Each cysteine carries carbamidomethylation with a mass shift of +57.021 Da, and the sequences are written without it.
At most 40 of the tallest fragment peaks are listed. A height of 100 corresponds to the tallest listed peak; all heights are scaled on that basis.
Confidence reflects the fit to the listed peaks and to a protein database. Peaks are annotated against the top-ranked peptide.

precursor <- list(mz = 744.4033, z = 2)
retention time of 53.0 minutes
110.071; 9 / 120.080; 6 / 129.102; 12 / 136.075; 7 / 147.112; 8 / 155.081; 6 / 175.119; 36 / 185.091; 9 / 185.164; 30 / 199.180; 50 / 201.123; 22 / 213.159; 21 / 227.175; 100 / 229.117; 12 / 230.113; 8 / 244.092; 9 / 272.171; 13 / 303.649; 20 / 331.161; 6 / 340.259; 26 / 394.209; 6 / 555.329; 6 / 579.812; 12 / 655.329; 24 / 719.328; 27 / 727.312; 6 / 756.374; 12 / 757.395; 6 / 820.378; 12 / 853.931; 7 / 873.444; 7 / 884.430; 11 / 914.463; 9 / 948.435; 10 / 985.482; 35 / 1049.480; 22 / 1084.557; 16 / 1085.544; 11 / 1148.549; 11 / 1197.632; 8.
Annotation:
| m/z | ion |
|---|---|
| 175.12 | y1 +R |
| 719.33 | y5 |
| 820.38 | y6 +T |
| 948.44 | y7 +Q |
| 1049.48 | y8 +T |
| 1148.55 | y9 +V |
| 227.18 | b2 +IL |
| 340.26 | b3 +I |
| 655.33 | y5-64 |
| 756.37 | y6-64 |
| 884.43 | y7-64 |
| 985.48 | y8-64 |
| 1084.56 | y9-64 |
| 1197.63 | y10-64 |
| 199.18 | a2 |
| 185.16 | internal IV-28 |
| 201.12 | internal VT |
| 213.16 | internal IV |
| 230.11 | internal TQ |
| 331.16 | internal TQT |
| 110.07 | immonium H |
| 136.08 | immonium Y |
Possible identities:
1. ILIVTQTPHYM(ox)R (confident, 99%)
Error: -3.1 ppm
Cleavages seen: 7 of 11
Order not fixed by the main ion series: P8-M11

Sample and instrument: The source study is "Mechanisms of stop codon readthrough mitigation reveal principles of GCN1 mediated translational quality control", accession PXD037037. The study's record names Caenorhabditis elegans and Homo sapiens. The enzyme used for digestion was trypsin. MS2 spectra: HCD, acquired on Q Exactive HF.